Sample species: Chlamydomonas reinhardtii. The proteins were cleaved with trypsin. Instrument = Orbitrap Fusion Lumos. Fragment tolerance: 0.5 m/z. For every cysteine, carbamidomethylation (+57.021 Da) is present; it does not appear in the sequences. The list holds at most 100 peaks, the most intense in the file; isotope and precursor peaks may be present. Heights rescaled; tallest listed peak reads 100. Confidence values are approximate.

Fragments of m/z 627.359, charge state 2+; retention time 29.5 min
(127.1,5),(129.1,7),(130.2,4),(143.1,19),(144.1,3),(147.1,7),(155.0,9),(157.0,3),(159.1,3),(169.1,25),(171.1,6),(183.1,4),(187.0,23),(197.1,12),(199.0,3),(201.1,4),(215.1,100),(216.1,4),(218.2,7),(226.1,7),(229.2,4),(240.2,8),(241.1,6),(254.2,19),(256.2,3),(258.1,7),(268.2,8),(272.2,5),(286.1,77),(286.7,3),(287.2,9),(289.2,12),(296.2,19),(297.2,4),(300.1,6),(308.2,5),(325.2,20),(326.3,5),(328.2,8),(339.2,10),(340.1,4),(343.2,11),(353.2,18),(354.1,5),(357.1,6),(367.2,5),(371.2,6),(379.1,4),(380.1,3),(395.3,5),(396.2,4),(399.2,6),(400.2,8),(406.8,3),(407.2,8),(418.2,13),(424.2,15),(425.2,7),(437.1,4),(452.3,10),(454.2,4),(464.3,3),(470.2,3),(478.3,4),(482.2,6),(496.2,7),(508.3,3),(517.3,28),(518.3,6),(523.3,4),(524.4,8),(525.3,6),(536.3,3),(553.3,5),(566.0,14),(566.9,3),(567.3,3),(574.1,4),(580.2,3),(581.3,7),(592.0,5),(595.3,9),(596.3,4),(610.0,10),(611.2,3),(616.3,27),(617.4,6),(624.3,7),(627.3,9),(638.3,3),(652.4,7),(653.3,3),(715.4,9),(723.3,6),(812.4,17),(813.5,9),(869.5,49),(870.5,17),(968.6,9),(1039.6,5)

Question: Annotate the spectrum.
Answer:
* 215.1 = b2
* 286.1 = b3
* 869.5 = y9
* 517.3 = y5
* 616.3 = y6
* 187.0 = a2
* 812.4 = y8
* 870.5 = y9 isotope
* 424.2 = b5-18
* 418.2 = y4
* 197.1 = b2-18
* 289.2 = y3
* 813.5 = y8 isotope
* 715.4 = y7
* 968.6 = y10
* 268.2 = b3-18
* 400.2 = y4-18
* 129.1 = y1-18
* 218.2 = y2
* 258.1 = a3
* 147.1 = y1
* 617.4 = y6 isotope
* 357.1 = a4
* 518.3 = y5 isotope
* 272.2 = y3-17
* 1039.6 = y11
* 367.2 = b4-18
* 201.1 = y2-17
* 638.3 = b7

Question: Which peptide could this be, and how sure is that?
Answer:
- VDAVGPVVVEAAK, probability 99%

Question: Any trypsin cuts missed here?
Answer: Zero missed sites.

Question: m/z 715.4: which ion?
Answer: That's y7 at m/z 715.4, in other words the last 7 residues (VVVEAAK), charge 1+.

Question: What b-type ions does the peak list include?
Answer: b2, b3 and b7.

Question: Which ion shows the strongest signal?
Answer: Identity of m/z 215.1: b2 - the first 2 residues (VD), charge 1+.